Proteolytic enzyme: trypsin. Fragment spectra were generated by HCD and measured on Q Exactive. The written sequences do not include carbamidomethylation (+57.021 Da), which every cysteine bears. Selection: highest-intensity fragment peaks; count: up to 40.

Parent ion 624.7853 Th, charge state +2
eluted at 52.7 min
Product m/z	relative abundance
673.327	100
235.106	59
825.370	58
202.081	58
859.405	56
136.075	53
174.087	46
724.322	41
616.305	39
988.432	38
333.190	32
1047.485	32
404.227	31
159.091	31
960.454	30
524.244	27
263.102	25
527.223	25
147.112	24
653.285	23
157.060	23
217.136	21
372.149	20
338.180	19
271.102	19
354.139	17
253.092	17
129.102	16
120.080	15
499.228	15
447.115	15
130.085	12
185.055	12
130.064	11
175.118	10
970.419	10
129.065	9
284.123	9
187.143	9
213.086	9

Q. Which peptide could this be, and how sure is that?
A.
1. NSSTWGPDAWK - 0.99

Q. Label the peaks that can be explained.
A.
129.102 → y1-H2O+
130.085 → y1-NH3+
147.112 → y1+
159.091 → Imm-W
174.087 → a2+
185.055 → b2-NH3+
202.081 → b2+
213.086 → int. PD
271.102 → b3-H2O+
284.123 → int. PDA
333.190 → y2+
372.149 → b4-H2O+
404.227 → y3+
524.244 → y9++
616.305 → y5+
673.327 → y6+
859.405 → y7+
960.454 → y8+
1047.485 → y9+

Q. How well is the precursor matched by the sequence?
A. m/z (calc) = 624.7858; error = -0.8 ppm.